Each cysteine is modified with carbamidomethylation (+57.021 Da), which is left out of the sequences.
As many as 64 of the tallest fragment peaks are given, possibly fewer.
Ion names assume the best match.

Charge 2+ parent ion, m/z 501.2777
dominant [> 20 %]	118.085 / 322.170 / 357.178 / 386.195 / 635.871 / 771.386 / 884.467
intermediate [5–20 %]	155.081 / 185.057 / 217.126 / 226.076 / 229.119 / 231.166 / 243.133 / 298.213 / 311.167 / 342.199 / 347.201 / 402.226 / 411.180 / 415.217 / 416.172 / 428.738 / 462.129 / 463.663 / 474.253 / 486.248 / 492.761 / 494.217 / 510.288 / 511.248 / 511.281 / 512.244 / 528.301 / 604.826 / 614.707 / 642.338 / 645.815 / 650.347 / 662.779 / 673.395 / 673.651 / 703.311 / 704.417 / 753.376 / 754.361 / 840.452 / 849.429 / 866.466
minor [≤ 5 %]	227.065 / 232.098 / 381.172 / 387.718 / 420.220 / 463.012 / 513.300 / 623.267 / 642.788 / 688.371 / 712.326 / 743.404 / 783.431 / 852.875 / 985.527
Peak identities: 118.09 (y1 +V) | 231.17 (y2 +L) | 474.25 (y4 +NE) | 243.13 (b2 +LE) | 415.22 (b4 +AT) | 528.30 (b5 +I) | 642.34 (b6 +N) | 771.39 (b7 +E) | 884.47 (b8 +L) | 342.20 (y3-H2O) | 510.29 (b5-H2O) | 753.38 (b7-H2O) | 754.36 (b7-NH3) | 866.47 (b8-H2O) | 492.76 (precursor-NH3++) | 357.18 (INE internal)
Putative peptide: LEATINELV
Assignment confidence: secure
Runners-up: nothing close
Modifications: none
Formula: C44H76N10O16
Calculated mass: 1000.5441 Da
Precursor error: -3.2 ppm
Explained intensity: 45%
Backbone bonds with an ion: 6 of 8
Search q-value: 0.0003
From protein: Thioredoxin (TXN, P10599)
Organism: Homo sapiens

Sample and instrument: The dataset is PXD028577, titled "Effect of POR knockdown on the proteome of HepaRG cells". Sample source (organism): Homo sapiens. Conditions of this sample: strain: HepaRG; material: differentiated HepaRG cells. Protein digestion was performed with trypsin. Instrument: 6550 iFunnel Q-TOF LC/MS.